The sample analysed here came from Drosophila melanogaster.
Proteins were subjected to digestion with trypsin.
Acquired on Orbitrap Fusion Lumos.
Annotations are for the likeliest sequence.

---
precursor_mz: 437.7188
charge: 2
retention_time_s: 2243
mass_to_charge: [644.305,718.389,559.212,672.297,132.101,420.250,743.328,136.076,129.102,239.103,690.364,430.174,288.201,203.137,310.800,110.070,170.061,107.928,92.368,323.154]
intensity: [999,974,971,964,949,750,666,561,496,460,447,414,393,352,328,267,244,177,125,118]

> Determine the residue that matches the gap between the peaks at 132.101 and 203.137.
Gap: 71.036 | Match: alanine (A) | Residue mass: 71.037

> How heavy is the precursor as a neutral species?
873.423 Da, found by subtracting 1.00728 from the m/z and multiplying the difference by 2.

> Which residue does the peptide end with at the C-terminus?
Leucine or isoleucine (L/I)

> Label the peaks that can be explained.
132.101  y1
203.137  y2
430.174  b3
559.212  b4
672.297  b5
743.328  b6
110.070  imm H
136.076  imm Y

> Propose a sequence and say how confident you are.
- YEHELAL - probable